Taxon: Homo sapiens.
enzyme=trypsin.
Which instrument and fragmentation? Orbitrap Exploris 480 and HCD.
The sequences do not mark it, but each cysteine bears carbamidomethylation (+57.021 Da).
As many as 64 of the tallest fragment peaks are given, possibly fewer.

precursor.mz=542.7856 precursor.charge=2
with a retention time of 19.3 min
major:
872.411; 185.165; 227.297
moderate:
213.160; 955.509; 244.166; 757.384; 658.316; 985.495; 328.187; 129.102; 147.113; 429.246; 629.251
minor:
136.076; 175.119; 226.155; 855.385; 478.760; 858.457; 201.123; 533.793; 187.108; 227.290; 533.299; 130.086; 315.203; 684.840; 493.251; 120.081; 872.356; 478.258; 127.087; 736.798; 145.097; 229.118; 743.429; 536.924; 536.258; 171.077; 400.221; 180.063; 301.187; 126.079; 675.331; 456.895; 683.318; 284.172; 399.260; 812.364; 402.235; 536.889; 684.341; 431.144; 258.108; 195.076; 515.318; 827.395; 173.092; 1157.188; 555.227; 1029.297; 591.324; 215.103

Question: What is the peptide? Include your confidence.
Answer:
#1 VLDVNDNAPK 0.99

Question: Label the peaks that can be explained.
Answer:
* 129.10 = y1-H2O
* 130.09 = y1-NH3
* 147.11 = y1
* 185.17 = a2
* 187.11 = int. DV-CO
* 201.12 = int. LD-CO
* 213.16 = b2
* 215.10 = int. DV
* 229.12 = int. LD
* 244.17 = y2
* 315.20 = y3
* 328.19 = b3
* 429.25 = y4
* 493.25 = y9²⁺
* 658.32 = y6
* 757.38 = y7
* 855.39 = y8-NH3
* 872.41 = y8
* 985.50 = y9
Apparently also in the isolation window: KPDIDITGPK, 2+, precursor 542.31. Ions: b2 226.16, y3 301.19, y4 402.24, y5 515.32, y7 743.43, y8 858.46, y9 955.51